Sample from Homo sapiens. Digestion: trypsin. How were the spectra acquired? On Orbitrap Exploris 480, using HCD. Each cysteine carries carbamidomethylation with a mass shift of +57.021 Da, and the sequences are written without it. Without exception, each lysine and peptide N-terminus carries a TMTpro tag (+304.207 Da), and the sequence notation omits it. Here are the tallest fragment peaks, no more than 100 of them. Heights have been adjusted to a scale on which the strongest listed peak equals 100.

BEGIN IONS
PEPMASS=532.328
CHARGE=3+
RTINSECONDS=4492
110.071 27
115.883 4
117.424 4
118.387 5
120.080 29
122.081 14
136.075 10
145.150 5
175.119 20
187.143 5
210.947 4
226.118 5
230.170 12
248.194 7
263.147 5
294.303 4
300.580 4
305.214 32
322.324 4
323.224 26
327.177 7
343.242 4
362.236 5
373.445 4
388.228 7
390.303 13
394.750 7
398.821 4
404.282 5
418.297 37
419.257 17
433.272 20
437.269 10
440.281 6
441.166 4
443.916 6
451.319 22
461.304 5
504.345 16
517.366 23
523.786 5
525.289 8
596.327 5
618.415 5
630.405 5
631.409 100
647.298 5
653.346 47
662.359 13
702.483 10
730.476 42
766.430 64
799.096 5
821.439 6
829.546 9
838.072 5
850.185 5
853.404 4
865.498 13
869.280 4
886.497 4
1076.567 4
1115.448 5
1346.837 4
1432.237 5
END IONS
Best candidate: LVNVVLGAHNVR
Match probability: 0.99
Other contenders: none close
Mods: only the fixed ones; Elemental formula: C65[13C]7H124N20[15N]2O18; Theoretical neutral mass: 1593.9639 Da; Share of listed intensity explained: 57%; Backbone bonds with an ion: 10 of 11; Protein match: Myeloblastin (PRTN3, P24158); Residues: 80-91; Observed mass: 1593.962 Da
Peak labels:
175.119 → y1
388.228 → y3
525.289 → y4
263.147 → y4++
596.327 → y5
653.346 → y6
327.177 → y6++
766.430 → y7
865.498 → y8
418.297 → b1
517.366 → b2
631.409 → b3
730.476 → b4
829.546 → b5
390.303 → a1
702.483 → a4
110.071 → imm H
305.214 → intact tag